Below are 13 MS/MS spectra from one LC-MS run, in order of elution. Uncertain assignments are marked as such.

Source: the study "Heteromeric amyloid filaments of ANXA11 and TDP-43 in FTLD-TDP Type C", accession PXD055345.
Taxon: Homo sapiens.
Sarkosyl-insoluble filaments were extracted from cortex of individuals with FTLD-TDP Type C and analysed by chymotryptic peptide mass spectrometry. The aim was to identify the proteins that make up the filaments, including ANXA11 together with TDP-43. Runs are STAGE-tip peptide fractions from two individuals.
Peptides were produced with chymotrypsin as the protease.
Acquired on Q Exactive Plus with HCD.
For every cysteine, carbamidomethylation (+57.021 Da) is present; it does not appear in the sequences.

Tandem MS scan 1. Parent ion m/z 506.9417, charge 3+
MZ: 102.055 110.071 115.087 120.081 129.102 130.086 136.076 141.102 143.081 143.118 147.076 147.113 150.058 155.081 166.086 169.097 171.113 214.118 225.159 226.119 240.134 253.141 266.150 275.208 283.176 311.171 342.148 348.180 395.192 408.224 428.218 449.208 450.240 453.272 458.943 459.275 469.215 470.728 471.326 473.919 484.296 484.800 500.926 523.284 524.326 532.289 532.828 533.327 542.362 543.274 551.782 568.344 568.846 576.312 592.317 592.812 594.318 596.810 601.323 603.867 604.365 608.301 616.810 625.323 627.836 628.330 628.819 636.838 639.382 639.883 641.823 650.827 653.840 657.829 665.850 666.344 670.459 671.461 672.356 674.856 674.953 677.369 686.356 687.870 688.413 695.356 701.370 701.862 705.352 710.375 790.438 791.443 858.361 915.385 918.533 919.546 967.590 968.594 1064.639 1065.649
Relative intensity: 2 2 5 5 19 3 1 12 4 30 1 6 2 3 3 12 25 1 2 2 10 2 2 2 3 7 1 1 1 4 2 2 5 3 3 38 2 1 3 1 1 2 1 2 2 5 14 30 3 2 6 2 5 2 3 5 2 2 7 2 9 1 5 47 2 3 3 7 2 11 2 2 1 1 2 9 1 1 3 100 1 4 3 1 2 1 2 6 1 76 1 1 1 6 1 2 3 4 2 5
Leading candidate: VAVGERAQKRSGNF
Conf.: 90%
Mods: none | Protein's organism: Homo sapiens | Observed mass: 1517.803 Da
Assignments:
- y1, 166.086
- y9²⁺, 532.289
- y10²⁺, 596.810
- y11²⁺, 625.323
- y12²⁺, 674.856
- y12³⁺, 450.240
- y13²⁺, 710.375
- y13³⁺, 473.919
- b2, 171.113
- b13²⁺, 677.369
- y9-H2O²⁺, 523.284
- y11-NH3²⁺, 616.810
- y12-H2O²⁺, 665.850
- y13-H2O²⁺, 701.370
- y13-NH3²⁺, 701.862
- a2, 143.118
- int RAQK, 484.296
- imm(E), 102.055
- imm(F), 120.081

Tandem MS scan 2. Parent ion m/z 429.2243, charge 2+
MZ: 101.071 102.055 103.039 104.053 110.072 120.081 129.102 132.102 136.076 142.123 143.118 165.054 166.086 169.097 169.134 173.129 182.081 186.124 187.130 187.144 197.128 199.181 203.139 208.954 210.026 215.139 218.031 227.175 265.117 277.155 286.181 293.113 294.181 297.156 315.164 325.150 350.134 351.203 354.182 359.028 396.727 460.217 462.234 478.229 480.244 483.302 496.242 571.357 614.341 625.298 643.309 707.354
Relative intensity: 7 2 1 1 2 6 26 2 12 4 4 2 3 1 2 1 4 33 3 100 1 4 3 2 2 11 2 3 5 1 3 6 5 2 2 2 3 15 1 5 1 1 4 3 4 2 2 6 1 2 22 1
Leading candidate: TIYEGKF
Conf.: 95%
Mods: none | Protein's organism: Homo sapiens | Observed mass: 856.434 Da
Assignments:
- y1, 166.086
- y2, 294.181
- y3, 351.203
- y4, 480.244
- y5, 643.309
- b2, 215.139
- y2-NH3, 277.155
- y4-H2O, 462.234
- y5-H2O, 625.298
- b2-H2O, 197.128
- a2, 187.144
- int GK, 186.124
- int YE-CO, 265.117
- int YE, 293.113
- int EGK-H2O, 297.156
- int EGK, 315.164
- int YEG, 350.134
- int YEGK, 478.229
- imm(E), 102.055
- imm(F), 120.081
- imm(Y), 136.076

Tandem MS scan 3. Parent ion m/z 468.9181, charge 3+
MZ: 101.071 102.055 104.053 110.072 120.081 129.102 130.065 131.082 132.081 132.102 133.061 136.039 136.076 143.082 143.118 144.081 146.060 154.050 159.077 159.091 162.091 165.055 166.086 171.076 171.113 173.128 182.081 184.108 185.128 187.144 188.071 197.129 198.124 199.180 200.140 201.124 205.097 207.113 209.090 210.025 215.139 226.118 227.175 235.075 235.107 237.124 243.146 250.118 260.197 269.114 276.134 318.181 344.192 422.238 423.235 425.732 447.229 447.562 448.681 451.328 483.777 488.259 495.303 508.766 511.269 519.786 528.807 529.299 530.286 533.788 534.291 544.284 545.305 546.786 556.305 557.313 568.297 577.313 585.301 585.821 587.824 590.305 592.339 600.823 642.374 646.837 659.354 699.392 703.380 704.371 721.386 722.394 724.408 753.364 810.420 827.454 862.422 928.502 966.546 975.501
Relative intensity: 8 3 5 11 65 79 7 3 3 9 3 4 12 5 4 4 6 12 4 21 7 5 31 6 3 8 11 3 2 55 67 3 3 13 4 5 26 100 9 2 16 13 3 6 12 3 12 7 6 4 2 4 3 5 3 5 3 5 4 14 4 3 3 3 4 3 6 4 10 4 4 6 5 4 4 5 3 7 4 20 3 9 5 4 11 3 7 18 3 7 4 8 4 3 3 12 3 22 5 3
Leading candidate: SFNKTQGPRALW
Conf.: 99%
Mods: none | Protein's organism: Homo sapiens | Observed mass: 1403.732 Da
Assignments:
- y1, 205.097
- y2, 318.181
- y5, 642.374
- y6, 699.392
- y7, 827.454
- y8, 928.502
- y9²⁺, 528.807
- y10²⁺, 585.821
- y11²⁺, 659.354
- b2, 235.107
- b9²⁺, 508.766
- b10²⁺, 544.284
- b11²⁺, 600.823
- y7-NH3, 810.420
- y10-NH3²⁺, 577.313
- a2, 207.113
- int NKT, 344.192
- imm(Q), 101.071
- imm(F), 120.081
- imm(W), 159.091

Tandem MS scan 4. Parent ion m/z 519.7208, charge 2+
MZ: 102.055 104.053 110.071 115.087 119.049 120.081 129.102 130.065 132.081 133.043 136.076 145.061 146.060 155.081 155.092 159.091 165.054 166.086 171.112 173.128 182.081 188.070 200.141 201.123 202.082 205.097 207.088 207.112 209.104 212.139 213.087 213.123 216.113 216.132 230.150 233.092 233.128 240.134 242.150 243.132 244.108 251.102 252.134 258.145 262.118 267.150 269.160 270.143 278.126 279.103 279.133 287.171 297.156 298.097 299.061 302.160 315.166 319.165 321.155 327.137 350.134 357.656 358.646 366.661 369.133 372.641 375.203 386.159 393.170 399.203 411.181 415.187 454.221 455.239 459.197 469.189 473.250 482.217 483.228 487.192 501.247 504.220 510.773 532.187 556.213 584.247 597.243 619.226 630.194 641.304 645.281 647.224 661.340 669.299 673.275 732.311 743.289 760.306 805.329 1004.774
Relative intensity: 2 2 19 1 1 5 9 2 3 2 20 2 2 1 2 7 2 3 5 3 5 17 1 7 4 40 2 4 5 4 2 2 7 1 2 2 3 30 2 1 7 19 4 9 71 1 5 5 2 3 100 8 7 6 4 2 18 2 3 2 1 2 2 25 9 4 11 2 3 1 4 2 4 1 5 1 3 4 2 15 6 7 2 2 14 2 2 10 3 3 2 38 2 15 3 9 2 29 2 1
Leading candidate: DYAHCLPY
Conf.: 95%
Mods: only the fixed ones | Protein's organism: Homo sapiens | Observed mass: 1037.427 Da
Assignments:
- y1, 182.081
- y2, 279.133
- b3, 350.134
- b4, 487.192
- b5, 647.224
- b6, 760.306
- a2, 251.102
- a4, 459.197
- a5, 619.226
- a6, 732.311
- int AHC, 369.133
- int HCL, 411.181
- int AHCL, 482.217
- imm(H), 110.071
- imm(C(cam)), 133.043
- imm(Y), 136.076

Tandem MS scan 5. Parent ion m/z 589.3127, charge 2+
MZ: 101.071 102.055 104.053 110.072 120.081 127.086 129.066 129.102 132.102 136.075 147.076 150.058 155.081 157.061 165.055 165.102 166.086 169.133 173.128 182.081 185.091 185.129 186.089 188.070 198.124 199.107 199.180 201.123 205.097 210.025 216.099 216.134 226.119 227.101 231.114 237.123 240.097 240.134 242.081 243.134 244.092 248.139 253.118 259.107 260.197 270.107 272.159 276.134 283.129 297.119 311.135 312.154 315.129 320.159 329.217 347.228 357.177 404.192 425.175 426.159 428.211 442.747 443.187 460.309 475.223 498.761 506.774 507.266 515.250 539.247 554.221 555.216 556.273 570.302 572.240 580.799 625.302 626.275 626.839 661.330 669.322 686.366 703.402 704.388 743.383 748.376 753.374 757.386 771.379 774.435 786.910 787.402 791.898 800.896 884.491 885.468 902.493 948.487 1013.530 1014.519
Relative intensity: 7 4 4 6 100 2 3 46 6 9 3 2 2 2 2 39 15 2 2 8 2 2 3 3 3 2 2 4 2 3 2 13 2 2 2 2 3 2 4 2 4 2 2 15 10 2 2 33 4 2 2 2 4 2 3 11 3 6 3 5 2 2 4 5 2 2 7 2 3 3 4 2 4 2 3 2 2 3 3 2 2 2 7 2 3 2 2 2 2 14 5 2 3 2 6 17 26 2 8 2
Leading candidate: FQQANELSKL
Conf.: 99%
Mods: none | Protein's organism: Homo sapiens | Observed mass: 1176.611 Da
Assignments:
- y1, 132.102
- y2, 260.197
- y3, 347.228
- y4, 460.309
- y6, 703.402
- y7, 774.435
- y8, 902.493
- b2, 276.134
- b3, 404.192
- y3-H2O, 329.217
- y6-NH3, 686.366
- y8-NH3, 885.468
- y8-H2O²⁺, 442.747
- y9-NH3, 1013.530
- y9-H2O²⁺, 506.774
- y9-NH3²⁺, 507.266
- b2-NH3, 259.107
- b5-NH3, 572.240
- b9-NH3²⁺, 515.250
- a2, 248.139
- parent-NH3²⁺, 580.799
- int LS-CO, 173.128
- int AN, 186.089
- int SK-H2O, 198.124
- int LS, 201.123
- int NE-CO, 216.099
- int SK, 216.134
- int EL, 243.134
- int NE, 244.092
- int ANE-H2O, 297.119
- int ANE, 315.129
- int NEL, 357.177
- int ANEL, 428.211
- int QANE, 443.187
- imm(Q), 101.071
- imm(E), 102.055
- imm(F), 120.081

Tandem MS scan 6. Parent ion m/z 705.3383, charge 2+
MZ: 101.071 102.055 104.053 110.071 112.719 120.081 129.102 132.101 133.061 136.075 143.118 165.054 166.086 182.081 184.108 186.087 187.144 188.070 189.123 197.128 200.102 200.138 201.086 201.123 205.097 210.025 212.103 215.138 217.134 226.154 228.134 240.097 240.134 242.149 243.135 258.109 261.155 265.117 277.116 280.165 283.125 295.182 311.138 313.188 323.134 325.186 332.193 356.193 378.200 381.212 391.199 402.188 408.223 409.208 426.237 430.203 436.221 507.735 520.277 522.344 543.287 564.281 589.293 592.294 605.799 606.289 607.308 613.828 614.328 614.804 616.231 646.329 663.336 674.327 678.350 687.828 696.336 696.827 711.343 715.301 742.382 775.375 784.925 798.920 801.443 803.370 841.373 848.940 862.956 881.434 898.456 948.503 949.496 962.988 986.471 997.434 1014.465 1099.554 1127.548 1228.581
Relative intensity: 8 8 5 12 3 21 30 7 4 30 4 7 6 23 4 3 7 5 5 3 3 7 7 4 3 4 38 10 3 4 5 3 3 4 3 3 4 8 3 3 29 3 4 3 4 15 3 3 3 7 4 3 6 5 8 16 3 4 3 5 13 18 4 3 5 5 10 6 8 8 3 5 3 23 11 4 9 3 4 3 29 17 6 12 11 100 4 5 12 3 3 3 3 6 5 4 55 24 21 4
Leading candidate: RASDIMEPNLTY
Conf.: 98%
Mods: none | Protein's organism: Homo sapiens | Observed mass: 1408.662 Da
Assignments:
- y1, 182.081
- y2, 283.125
- y5, 607.308
- b4, 430.203
- b5, 543.287
- b6, 674.327
- b7, 803.370
- b7²⁺, 402.188
- b9, 1014.465
- b9²⁺, 507.735
- b10, 1127.548
- b10²⁺, 564.281
- b11²⁺, 614.804
- y2-H2O, 265.117
- y3-H2O, 378.200
- y5-H2O, 589.293
- b9-NH3, 997.434
- b11-H2O²⁺, 605.799
- b11-NH3²⁺, 606.289
- a6, 646.329
- a7, 775.375
- a9, 986.471
- a10, 1099.554
- parent-H2O²⁺, 696.336
- parent-NH3²⁺, 696.827
- int PN-CO, 184.108
- int LT-CO, 187.144
- int LT-H2O, 197.128
- int NL-CO, 200.138
- int PN, 212.103
- int LT, 215.138
- int NL, 228.134
- int PNL, 325.186
- imm(E), 102.055
- imm(M), 104.053
- imm(Y), 136.075

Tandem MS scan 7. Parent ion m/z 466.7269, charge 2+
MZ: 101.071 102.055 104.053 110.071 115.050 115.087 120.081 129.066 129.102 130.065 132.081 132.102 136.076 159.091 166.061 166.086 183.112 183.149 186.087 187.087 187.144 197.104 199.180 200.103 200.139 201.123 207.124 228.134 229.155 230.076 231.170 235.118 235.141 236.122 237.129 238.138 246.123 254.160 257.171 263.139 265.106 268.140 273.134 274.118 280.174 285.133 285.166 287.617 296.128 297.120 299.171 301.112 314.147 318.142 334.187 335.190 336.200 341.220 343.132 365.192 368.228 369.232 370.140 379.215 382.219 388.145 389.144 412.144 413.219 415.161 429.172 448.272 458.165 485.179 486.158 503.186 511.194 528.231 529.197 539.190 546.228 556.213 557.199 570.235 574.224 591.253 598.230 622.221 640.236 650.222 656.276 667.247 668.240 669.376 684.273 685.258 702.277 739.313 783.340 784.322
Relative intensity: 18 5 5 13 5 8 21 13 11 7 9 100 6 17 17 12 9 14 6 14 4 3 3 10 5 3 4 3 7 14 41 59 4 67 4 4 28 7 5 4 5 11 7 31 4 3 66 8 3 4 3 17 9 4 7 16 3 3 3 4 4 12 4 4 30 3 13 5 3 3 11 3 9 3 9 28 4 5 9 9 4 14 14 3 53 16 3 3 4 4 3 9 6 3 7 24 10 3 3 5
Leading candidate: SWDNAQVL
Conf.: 45%
Not ruled out: SWDNAQVI (45%)
These differ only by I and L, which have the same mass.
Observed mass: 931.439 Da
Assignments (first sequence):
- y1, 132.102
- y2, 231.170
- b2, 274.118
- b3, 389.144
- b4, 503.186
- b5, 574.224
- b6, 702.277
- b4-H2O, 485.179
- b4-NH3, 486.158
- b5-H2O, 556.213
- b5-NH3, 557.199
- b6-H2O, 684.273
- b6-NH3, 685.258
- b7-H2O, 783.340
- b7-NH3, 784.322
- a2, 246.123
- a5, 546.228
- int AQV, 299.171
- int DNA, 301.112
- int NAQ, 314.147
- int DNAQ, 429.172
- imm(Q), 101.071
- imm(W), 159.091

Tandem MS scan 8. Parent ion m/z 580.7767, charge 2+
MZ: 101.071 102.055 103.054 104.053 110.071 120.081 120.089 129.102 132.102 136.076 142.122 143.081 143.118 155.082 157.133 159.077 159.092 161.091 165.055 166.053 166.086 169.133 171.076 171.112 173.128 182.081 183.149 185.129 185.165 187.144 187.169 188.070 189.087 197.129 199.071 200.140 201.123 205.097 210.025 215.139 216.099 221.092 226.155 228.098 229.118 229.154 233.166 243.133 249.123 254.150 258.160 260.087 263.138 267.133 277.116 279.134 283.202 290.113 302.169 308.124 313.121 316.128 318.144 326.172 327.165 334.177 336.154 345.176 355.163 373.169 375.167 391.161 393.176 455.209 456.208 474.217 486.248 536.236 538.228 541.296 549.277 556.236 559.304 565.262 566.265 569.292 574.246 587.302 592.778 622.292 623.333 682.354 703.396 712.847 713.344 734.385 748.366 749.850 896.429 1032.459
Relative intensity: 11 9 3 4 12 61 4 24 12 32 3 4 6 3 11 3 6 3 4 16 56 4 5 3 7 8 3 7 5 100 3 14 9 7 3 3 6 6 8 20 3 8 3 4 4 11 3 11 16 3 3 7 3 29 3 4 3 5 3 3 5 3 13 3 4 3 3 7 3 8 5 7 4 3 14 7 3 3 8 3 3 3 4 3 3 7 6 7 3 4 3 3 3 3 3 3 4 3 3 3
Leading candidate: TISDGIYGSTF
Conf.: 98%
Mods: none | Protein's organism: Homo sapiens | Observed mass: 1159.539 Da
Assignments:
- y1, 166.086
- y2, 267.133
- y5, 574.246
- b2, 215.139
- b3, 302.169
- b5, 474.217
- b6, 587.302
- y2-H2O, 249.123
- y3-H2O, 336.154
- y4-H2O, 393.176
- y5-H2O, 556.236
- b2-H2O, 197.129
- b5-H2O, 456.208
- b6-H2O, 569.292
- a2, 187.144
- a6, 559.304
- int GI-CO, 143.118
- int ST-CO, 161.091
- int ST-H2O, 171.076
- int GI, 171.112
- int IS-CO, 173.128
- int ST, 189.087
- int IS, 201.123
- int YG, 221.092
- int SDG, 260.087
- int YGS-H2O, 290.113
- int YGS, 308.124
- int GIY, 334.177
- int ISDG, 373.169
- imm(F), 120.081
- imm(Y), 136.076

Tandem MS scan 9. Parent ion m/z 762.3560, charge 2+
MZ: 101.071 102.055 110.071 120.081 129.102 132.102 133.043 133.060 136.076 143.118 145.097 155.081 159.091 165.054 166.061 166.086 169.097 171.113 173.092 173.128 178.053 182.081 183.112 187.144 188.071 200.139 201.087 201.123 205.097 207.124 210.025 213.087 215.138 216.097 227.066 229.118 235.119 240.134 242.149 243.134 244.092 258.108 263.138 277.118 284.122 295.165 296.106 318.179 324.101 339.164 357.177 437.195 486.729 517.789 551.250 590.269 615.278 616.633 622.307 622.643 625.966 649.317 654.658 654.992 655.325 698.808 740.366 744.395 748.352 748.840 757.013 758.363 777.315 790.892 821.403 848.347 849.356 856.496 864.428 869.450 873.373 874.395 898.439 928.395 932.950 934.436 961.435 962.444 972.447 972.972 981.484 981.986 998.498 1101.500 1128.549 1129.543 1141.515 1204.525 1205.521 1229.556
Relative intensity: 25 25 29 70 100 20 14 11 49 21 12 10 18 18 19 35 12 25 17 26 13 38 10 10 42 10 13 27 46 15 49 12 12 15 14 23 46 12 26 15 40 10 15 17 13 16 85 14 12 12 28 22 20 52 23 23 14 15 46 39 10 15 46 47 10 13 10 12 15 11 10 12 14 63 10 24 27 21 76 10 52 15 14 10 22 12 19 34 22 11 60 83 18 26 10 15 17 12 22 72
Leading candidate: RDGFNPADVEAGLY
Conf.: 90%
Mods: none | Protein's organism: Homo sapiens | Observed mass: 1522.697 Da
Assignments:
- y1, 182.081
- y2, 295.165
- y9, 934.436
- b5, 590.269
- b7, 758.363
- b8, 873.373
- b8²⁺, 437.195
- b9, 972.447
- b9²⁺, 486.729
- b10, 1101.500
- b10²⁺, 551.250
- b12, 1229.556
- b12²⁺, 615.278
- y7-H2O, 748.352
- imm(E), 102.055
- imm(F), 120.081
- imm(Y), 136.076

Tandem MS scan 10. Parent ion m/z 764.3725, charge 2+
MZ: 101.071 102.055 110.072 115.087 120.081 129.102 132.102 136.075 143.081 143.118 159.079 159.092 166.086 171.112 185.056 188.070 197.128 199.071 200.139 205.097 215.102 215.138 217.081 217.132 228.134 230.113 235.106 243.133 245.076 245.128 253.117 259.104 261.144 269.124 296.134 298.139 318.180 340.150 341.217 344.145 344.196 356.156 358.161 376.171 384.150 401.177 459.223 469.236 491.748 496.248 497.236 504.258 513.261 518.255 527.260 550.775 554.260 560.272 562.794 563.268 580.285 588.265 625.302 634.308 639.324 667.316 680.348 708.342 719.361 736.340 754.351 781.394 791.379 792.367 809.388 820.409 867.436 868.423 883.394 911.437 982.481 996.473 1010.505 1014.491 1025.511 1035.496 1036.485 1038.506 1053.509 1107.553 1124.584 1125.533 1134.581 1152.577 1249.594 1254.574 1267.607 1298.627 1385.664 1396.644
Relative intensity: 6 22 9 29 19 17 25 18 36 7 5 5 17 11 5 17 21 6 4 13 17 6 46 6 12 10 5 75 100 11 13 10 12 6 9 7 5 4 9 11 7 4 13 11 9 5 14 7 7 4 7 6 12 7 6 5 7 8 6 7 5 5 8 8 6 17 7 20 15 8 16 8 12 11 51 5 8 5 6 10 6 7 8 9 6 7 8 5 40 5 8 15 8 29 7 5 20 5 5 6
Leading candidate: unassigned
Observed mass: 1526.730 Da

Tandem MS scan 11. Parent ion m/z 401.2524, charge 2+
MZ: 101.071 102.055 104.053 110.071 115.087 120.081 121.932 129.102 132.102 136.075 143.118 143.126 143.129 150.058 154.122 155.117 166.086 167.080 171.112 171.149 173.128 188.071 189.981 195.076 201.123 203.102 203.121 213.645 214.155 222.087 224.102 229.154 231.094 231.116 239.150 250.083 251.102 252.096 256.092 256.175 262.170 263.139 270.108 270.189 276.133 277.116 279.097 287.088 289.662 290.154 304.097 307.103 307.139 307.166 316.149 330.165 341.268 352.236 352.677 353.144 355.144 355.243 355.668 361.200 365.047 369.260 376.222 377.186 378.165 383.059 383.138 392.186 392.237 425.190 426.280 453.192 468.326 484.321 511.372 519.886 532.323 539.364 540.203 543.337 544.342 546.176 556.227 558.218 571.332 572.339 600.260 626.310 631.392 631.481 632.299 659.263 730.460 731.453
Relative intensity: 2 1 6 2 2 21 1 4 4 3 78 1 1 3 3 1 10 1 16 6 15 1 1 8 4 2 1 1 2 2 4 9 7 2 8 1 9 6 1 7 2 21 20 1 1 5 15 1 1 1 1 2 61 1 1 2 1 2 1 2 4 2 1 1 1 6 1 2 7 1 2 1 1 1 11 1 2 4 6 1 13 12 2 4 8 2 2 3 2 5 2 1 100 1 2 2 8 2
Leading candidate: AVVRLPF
Conf.: 95%
Mods: none | Protein's organism: Homo sapiens | Observed mass: 800.490 Da
Assignments:
- y1, 166.086
- y2, 263.139
- y3, 376.222
- y4, 532.323
- y5, 631.392
- y6, 730.460
- b2, 171.112
- b4, 426.280
- b4²⁺, 213.645
- b5, 539.364
- b5²⁺, 270.189
- a2, 143.118
- a5, 511.372
- int VR, 256.175
- int VVR, 355.243
- int VRL, 369.260
- int VVRL, 468.326
- imm(F), 120.081

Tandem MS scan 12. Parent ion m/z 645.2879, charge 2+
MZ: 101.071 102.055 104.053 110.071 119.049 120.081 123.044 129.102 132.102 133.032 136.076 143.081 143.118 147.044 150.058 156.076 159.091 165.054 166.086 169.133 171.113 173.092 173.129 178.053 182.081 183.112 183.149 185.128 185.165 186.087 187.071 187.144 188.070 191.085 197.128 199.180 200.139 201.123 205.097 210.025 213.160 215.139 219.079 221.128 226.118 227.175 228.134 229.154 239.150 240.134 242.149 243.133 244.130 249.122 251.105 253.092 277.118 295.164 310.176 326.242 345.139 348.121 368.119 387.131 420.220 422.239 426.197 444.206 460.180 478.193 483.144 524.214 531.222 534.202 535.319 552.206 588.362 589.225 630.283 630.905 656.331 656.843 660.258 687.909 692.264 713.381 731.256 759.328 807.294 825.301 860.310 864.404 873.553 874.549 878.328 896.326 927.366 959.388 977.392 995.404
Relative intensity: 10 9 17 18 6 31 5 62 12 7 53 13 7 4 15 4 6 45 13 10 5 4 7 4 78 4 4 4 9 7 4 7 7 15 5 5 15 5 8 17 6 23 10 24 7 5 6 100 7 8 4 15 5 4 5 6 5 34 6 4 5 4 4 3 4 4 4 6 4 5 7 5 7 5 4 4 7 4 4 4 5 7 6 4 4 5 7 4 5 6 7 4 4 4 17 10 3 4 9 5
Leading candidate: SMEGFGTDAVIY
Conf.: 95%
Mods: none | Protein's organism: Homo sapiens | Observed mass: 1288.561 Da
Assignments:
- y1, 182.081
- y2, 295.164
- b2, 219.079
- b3, 348.121
- b5, 552.206
- b8, 825.301
- b10, 995.404
- b4-H2O, 387.131
- b5-H2O, 534.202
- b7-H2O, 692.264
- b8-H2O, 807.294
- b9-H2O, 878.328
- b10-H2O, 977.392
- a2, 191.085
- a5, 524.214
- int GTDA, 345.139
- imm(E), 102.055
- imm(M), 104.053
- imm(F), 120.081
- imm(Y), 136.076

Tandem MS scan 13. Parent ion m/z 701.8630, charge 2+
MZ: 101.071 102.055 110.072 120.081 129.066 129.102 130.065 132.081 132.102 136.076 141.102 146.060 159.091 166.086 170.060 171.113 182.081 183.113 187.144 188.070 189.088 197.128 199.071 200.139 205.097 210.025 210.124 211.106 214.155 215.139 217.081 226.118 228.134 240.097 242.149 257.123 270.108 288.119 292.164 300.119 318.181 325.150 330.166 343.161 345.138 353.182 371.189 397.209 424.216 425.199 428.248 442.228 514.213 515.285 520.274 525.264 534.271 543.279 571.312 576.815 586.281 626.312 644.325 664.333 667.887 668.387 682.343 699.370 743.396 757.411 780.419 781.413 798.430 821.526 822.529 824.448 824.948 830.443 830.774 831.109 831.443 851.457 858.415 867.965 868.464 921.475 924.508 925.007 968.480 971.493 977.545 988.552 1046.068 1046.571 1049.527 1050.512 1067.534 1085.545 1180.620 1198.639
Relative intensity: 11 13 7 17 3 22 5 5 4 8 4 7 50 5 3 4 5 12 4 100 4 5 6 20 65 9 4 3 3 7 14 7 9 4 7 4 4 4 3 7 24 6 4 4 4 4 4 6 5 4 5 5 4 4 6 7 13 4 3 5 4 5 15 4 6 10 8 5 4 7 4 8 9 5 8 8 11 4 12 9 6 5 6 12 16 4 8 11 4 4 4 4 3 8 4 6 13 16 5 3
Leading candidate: QVDVKEVASEIW
Conf.: 98%
Mods: none | Protein's organism: Homo sapiens | Observed mass: 1401.711 Da
Assignments:
- y1, 205.097
- y2, 318.181
- b2, 228.134
- b3, 343.161
- b4, 442.228
- b6, 699.370
- b7, 798.430
- b10, 1085.545
- b10²⁺, 543.279
- b11, 1198.639
- b2-H2O, 210.124
- b2-NH3, 211.106
- b3-H2O, 325.150
- b4-H2O, 424.216
- b4-NH3, 425.199
- b6-NH3, 682.343
- b7-H2O, 780.419
- b7-NH3, 781.413
- b8-H2O, 851.457
- b10-H2O, 1067.534
- b10-H2O²⁺, 534.271
- b11-H2O, 1180.620
- a1, 101.071
- a2, 200.139
- int ASE-H2O, 270.108
- int ASE, 288.119
- int SEI, 330.166
- int KEVA, 428.248
- imm(E), 102.055
- imm(W), 159.091